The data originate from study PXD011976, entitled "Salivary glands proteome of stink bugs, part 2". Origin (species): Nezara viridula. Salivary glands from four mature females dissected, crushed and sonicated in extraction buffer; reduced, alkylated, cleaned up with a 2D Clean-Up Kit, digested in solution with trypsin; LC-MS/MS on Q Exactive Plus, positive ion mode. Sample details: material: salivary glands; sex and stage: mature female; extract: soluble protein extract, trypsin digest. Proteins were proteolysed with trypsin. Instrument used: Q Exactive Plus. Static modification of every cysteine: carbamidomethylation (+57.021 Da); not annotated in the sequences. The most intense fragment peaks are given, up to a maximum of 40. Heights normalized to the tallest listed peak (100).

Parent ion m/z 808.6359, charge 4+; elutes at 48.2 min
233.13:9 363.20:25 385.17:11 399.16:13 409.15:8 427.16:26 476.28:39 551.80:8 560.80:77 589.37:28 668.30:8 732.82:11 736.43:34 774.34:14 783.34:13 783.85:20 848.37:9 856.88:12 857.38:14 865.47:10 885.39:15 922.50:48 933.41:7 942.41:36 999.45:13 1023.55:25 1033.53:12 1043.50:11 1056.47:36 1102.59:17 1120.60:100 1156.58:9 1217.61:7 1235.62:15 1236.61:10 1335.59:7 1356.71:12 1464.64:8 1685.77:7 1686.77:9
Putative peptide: SDSHPPKEWGDVETFGNLDPTGEFIISTR, 99%
Modified residues: none; Molecular formula: C143H211N37O49; Calculated mass: 3230.5156 Da; Protein: arginine kinase (NEZAVI_LOCUS9930, A0A9P0HFA5); Taxon: Nezara viridula; Order taken from the database: S1-H4, P5-V12, S27-R29
Annotated peaks: 363.20 y3 | 385.17 internal PTGE | 399.16 a4 | 409.15 b4-H2O | 427.16 b4 | 476.28 y4 | 551.80 y10-H2O++ | 560.80 y10++ | 589.37 y5 | 668.30 b12++ | 732.82 b13++ | 736.43 y6 | 774.34 b14-H2O++ | 783.34 b14++ | 783.85 b14++ M+1 | 848.37 b15-NH3++ | 856.88 b15++ | 857.38 b15++ M+1 | 865.47 y7 | 885.39 b16++ | 922.50 y8 | 933.41 b17-H2O++ | 942.41 b17++ | 1023.55 y9 | 1056.47 b19++ | 1102.59 y10-H2O | 1120.60 y10 | 1217.61 y11-H2O | 1235.62 y11 | 1335.59 b12 | 1464.64 b13